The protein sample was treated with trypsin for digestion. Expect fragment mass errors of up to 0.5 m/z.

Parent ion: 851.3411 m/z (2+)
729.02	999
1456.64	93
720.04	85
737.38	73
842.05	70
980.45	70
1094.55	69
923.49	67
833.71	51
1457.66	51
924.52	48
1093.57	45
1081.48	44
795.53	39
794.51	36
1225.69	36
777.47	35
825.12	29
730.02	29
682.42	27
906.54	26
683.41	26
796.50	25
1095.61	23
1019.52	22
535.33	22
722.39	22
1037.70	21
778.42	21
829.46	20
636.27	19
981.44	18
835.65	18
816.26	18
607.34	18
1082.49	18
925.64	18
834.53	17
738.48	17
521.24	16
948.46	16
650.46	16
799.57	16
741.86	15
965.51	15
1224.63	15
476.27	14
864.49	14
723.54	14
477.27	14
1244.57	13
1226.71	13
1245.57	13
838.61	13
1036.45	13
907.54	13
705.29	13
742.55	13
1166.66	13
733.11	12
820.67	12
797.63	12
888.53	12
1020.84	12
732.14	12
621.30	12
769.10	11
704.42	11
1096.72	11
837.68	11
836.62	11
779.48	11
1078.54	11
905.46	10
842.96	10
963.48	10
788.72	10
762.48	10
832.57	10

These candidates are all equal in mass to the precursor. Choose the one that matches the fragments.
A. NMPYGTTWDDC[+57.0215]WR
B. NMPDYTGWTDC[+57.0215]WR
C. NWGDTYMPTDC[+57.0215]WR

B fits best. Counting the matched b and y ions gives 5 for A, 14 for B and 6 for C.

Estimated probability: 0.99
Peaks accounted for: 720.04 = y11-H2O++, 722.39 = b6, 729.02 = y11++, 737.38 = y5, 738.48 = y5 isotope, 794.51 = y12++, 906.54 = y6-NH3, 907.54 = y6-NH3 isotope, 923.49 = y6, 924.52 = y6 isotope, 980.45 = y7, 981.44 = y7 isotope, 1081.48 = y8, 1082.49 = y8 isotope, 1456.64 = y11, 1457.66 = y11 isotope